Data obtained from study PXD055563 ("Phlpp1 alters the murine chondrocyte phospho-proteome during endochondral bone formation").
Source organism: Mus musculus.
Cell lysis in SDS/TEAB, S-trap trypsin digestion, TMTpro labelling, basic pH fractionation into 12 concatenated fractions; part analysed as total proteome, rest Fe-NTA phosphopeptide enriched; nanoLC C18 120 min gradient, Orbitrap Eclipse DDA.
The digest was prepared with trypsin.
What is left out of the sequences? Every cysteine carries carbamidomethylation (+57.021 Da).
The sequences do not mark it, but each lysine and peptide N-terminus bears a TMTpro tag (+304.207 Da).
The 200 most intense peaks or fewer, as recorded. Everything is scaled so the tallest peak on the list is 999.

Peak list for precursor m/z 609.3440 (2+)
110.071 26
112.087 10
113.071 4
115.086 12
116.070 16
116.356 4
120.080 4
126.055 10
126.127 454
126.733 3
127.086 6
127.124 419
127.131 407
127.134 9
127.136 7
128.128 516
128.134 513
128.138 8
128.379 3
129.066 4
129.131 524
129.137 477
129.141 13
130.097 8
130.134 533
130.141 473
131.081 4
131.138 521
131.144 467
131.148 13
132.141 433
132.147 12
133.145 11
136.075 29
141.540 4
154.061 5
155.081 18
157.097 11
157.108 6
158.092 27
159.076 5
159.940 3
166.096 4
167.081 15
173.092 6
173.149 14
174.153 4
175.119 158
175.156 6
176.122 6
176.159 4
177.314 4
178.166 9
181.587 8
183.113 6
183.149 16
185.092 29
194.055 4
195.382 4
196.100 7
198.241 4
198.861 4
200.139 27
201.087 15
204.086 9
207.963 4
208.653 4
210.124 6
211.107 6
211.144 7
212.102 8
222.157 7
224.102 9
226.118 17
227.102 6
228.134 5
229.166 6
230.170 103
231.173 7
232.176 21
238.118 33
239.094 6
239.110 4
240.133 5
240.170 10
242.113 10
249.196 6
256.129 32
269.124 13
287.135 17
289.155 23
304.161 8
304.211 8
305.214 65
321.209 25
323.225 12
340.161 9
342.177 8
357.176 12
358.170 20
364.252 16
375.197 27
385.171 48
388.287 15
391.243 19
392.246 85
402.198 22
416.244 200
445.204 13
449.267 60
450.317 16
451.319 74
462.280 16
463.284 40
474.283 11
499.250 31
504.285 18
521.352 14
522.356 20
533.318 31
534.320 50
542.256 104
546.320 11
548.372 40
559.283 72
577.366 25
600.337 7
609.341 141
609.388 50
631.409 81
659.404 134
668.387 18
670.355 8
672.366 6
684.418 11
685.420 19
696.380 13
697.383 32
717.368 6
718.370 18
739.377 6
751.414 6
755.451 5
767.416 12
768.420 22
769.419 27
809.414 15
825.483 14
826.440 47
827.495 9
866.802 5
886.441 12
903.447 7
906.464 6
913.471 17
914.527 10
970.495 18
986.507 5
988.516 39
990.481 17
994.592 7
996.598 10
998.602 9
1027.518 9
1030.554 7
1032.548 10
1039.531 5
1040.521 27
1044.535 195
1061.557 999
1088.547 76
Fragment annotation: y1 +R 175.119; y2 +E 304.161; y3 +A 375.197; y5 +PS 559.283; y6 +L 672.366; y7 +P 769.419; y8 +G 826.440; b1 +S 392.246; b2 +G 449.267; b3 +P 546.320; b4 +L 659.404; b7 +PSA 914.527; y1-H2O 157.108; y1-NH3 158.092; y2-NH3 287.135; y3-NH3 358.170; y4-NH3 445.204; y5-NH3 542.256; y7-H2O 751.414; y8-NH3 809.414; b6-H2O 825.483; a1 364.252; a4 631.409; p-H2O^2 600.337; p^2 609.341; PSA-H2O internal 238.118; PSA internal 256.129; PSAE internal 385.171; Imm-R-NH3 112.087; whole tag 305.214; tag reporter 126.127; tag reporter 127.124; tag reporter 127.131; tag reporter 127.134; tag reporter 127.136; tag reporter 128.128; tag reporter 128.134; tag reporter 128.138; tag reporter 129.131; tag reporter 129.137; tag reporter 129.141; tag reporter 130.134; tag reporter 130.141; tag reporter 131.138; tag reporter 131.144; tag reporter 131.148; tag reporter 132.141; tag reporter 132.147; tag reporter 133.145; y1+i 176.122
Top hit: SGPLPSAER
Certainty: 99%
Calculated monoisotopic mass: 1216.6736 Da
Mass error: -0.2 ppm
Organism: Mus musculus
Residues the ladder does not order: P5-S6